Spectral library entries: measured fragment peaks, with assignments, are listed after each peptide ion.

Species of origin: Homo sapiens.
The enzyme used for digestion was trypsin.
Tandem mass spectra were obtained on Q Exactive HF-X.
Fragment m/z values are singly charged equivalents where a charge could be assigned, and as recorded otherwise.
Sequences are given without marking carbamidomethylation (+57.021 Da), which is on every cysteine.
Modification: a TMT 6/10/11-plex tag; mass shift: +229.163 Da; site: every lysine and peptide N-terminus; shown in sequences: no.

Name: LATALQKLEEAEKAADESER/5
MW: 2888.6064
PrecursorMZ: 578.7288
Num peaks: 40
101.071 10 imm(Q)
102.055 9 imm(E)
110.071 9
120.081 15
136.076 9
175.119 25 y1
230.171 100 tag ion
313.244 8
330.271 9
343.255 14 b1
376.276 10
386.261 9
391.194 10 y3
414.292 16 b2
486.325 19 internal QK
497.330 20 b3-H2O
515.340 34 b3
520.237 22 y4
558.383 7 a4
568.367 16 b4-H2O
586.378 80 b4
599.409 11 internal LQK
844.544 7
1059.626 13
1134.599 14 y8
1156.783 31 a7
1184.780 57 b7
1263.641 11 y9
1334.679 24 y10
1397.916 14
1445.710 9 y11-H2O
1463.722 29 y11
1574.755 7 y12-H2O
1592.765 22 y12
1705.848 10 y13
1735.045 12
2018.021 7
2063.108 21 y14
2174.144 14 y15-NH3
2191.166 18 y15
Certainty: 99%

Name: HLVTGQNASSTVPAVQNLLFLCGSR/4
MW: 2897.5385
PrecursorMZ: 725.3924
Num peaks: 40
101.071 36 imm(Q)
110.072 50 imm(H)
120.081 41 imm(F)
136.076 46
141.103 28 internal PA-CO
169.098 72 internal PA
169.134 17
172.072 22
175.120 43 y1
201.088 18
228.135 18 internal VQ
230.171 75 tag ion
243.110 21 internal QN
261.162 16 internal LF
268.167 31 internal VPA
288.204 63
319.173 15 y3
367.229 41 b1
376.277 28
396.225 15 internal PAVQ
479.205 27 y4
480.315 41 b2
496.281 18
579.384 64 b3
592.289 29 y5
674.414 22
680.432 20 b4
733.484 37
739.358 61 y6
754.480 22
852.443 62 y7
865.512 53 b6
979.556 84 b7
1050.593 100 b8
1079.570 22 y9
1119.610 23 b9-H2O
1137.629 30 b9
1289.683 46 y11-NH3
1307.696 32 b11-H2O
2173.371 54
Certainty: 99%

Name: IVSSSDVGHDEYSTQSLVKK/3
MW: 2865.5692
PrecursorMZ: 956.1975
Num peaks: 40
110.071 21 imm(H)
230.171 65 tag ion
253.094 5 internal HD
310.115 6 internal GHD
315.260 20 a1
343.255 36 b1
376.276 22 y1
442.323 20 b2
529.355 9 b3
733.535 23 y2
818.447 45 b6
832.604 17 y3
917.516 15 b7
945.688 10 y4
974.537 17 b8
1032.720 22 y5
1083.601 7 a9
1111.597 13 b9
1160.779 12 y6
1226.623 45 b10
1261.826 15 y7
1327.671 10 a11
1348.858 18 y8
1355.667 37 b11
1490.735 8 a12
1511.922 12 y9
1518.730 15 b12
1587.752 8 b13-H2O
1640.965 16 y10
1755.993 12 y11
1892.049 9
1950.073 18 y13
2049.142 14 y14
2425.266 9 y18
2524.331 10 y19
2637.416 5
2691.437 13
2709.457 47
2848.569 18
2865.579 100
Certainty: 99%

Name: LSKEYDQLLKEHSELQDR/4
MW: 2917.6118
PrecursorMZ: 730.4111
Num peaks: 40
110.071 8 imm(H)
136.076 4 imm(Y)
155.126 4
158.136 4
173.150 4
175.119 39 y1
230.171 44 tag ion
315.260 5 a1
343.255 7 b1
376.276 5
531.289 7 y4
747.365 9 y6
884.424 11 y7
916.588 7 b4
1013.467 7 y8
1039.560 6
1194.680 41 b6
1322.738 14 b7
1370.725 5 y9
1435.823 10 b8
1483.807 4 y10
1707.929 5 y12-NH3
1724.954 8 y12
1750.047 4
1906.167 7 b10
2007.212 4 a11
2035.209 11 b11
2144.275 4 a12
2172.270 5 b12
2259.301 4 b13
2388.345 6 b14
2576.375 5 y17
2587.374 9
2604.370 10
2610.381 5
2689.461 5
2744.496 20 b17
2762.504 75
2901.612 8
2918.622 100 p
Certainty: 99%

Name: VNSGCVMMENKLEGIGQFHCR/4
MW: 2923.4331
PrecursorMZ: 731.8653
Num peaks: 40
102.055 8 imm(E)
104.053 47 imm(M)
110.072 35 imm(H)
120.081 16 imm(F)
133.043 36 imm(C(cam))
136.076 11
175.120 28 y1
230.171 91 tag ion
248.182 11
329.240 17 b1
335.150 16 y2
443.283 16 b2
455.183 9 y3-NH3
472.210 16 y3
472.309 9 internal NK
512.305 14 b3-H2O
530.315 20 b3
569.327 18 b4-H2O
587.337 63 b4
601.353 12 internal ENK
604.364 16
619.279 17 y4
656.359 65
719.373 33 a5
747.369 100 b5
755.427 15
804.359 40 y6
818.443 18 a6
846.437 66 b6
974.464 36 y8
974.995 24
977.476 24 b7
1103.509 16 y9
1216.593 10 y10
1573.853 10 y11
1687.895 23 y12
1708.861 12 b11
1816.940 28 y13
2008.014 9 b14
2079.021 30 y15
Certainty: 99%